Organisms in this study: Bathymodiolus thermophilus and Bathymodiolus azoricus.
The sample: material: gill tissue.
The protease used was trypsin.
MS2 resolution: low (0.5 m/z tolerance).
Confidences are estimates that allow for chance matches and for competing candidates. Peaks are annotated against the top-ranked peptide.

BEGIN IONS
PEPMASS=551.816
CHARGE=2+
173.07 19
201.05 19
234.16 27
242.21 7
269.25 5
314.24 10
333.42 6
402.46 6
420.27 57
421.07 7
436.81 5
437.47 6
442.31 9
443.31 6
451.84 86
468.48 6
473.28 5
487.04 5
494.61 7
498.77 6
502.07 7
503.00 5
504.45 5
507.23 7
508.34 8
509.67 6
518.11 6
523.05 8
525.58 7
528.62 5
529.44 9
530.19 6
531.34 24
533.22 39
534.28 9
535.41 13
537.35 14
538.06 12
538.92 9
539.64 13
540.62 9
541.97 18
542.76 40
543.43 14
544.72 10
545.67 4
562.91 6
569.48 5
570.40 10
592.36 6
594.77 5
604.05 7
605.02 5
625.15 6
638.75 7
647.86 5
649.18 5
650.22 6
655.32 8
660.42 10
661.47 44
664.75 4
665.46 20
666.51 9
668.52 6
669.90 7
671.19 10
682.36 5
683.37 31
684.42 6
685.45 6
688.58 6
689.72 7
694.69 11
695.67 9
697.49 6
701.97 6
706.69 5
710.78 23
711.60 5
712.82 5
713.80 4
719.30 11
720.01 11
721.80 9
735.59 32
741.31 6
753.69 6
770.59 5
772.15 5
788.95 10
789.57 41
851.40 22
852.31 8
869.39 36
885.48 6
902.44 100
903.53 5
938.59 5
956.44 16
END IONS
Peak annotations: a2 (173.07), b2 (201.05), y2 (234.16), b3 (314.24), y3 (420.27), y3+i (421.07), b4 (442.31), y7^2 (451.84), y8^2 (508.34), y4 (533.22), y4+i (534.28), parent-H2O^2 (542.76), b5 (570.40), a6 (655.32), y5 (661.47), b6 (683.37), b6+i (684.42), y6 (789.57), b7-H2O (851.40), b7-H2O+i (852.31), b7 (869.39), y7 (902.44), y7+i (903.53), b8 (956.44)
Candidates, best first:
#1 SILQQLWSK (0.99)
Modifications: none
Molecular formula: C51H83N13O14
Share of listed intensity explained: 52%
Bonds covered: 8 of 8
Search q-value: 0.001
Precursor neutral mass: 1101.617 Da